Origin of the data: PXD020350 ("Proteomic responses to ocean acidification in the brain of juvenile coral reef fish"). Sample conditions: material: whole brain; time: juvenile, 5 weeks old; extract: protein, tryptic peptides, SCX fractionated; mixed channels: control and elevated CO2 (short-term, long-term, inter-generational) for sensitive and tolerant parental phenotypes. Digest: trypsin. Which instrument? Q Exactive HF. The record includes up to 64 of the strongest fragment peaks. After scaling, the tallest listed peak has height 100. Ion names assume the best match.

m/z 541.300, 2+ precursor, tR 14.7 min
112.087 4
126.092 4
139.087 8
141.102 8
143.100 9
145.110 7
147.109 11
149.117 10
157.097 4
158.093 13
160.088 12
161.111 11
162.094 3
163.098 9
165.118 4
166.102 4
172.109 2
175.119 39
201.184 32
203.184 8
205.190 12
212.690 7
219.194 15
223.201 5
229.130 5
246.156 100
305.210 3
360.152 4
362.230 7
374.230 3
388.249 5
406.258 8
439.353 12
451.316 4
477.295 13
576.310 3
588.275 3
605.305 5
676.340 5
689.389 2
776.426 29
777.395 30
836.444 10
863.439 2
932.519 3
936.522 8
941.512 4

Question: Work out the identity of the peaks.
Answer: y1 +R (175.119), y2 +A (246.156), y5 +PFD (605.305), y6 +A (676.340), b1 +[+304.2054]-T (406.258), b2 +A (477.295), b5 +PFD (836.444), y1-NH3 (158.093), y2-NH3 (229.130), y5-NH3 (588.275), internal PFD (360.152), imm(R-NH3) (112.087), whole tag (305.210)

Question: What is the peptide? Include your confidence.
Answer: [+304.2054]-TAPFDAR
Probability: 95%

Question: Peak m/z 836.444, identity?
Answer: It is b5 at m/z 836.444: the first 5 residues (TAPFD), charge 1+.

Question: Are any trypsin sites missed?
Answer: Missed cleavages: none.

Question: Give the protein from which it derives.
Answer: Cytochrome c oxidase subunit (A0A3Q1FTV6), residues 14 to 20; number of other genes with the same peptide: 2.